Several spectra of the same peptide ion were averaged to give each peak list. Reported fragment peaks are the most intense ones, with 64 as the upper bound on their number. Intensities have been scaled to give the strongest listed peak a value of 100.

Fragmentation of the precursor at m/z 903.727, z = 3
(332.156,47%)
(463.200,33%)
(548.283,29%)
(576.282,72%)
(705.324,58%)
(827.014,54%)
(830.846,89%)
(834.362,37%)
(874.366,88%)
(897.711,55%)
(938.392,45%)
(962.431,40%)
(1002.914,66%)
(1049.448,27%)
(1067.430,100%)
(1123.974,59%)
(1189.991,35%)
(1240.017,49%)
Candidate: VMTMLEEQSPDFVDTHEASDDANK (fairly high, 90%)
Molecular formula: C112H173N29O45S2; Calculated monoisotopic mass: 2708.1582 Da; Matched intensity: 96%; Residues whose order the peaks leave open: V1-M2, P10-K24
What each peak is: 332.16 (b3), 463.20 (b4), 548.28 (a5), 576.28 (b5), 705.32 (b6), 827.01 (y22(3+)), 830.85 (y15(2+)), 834.36 (b7), 874.37 (y16(2+)), 897.71 (precursor-H2O(3+)), 938.39 (y17(2+)), 962.43 (b8), 1002.91 (y18(2+)), 1049.45 (b9), 1067.43 (y19(2+)), 1123.97 (y20(2+)), 1240.02 (y22(2+))

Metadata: Taxon: Zea mays. Fragmentation was carried out by CID.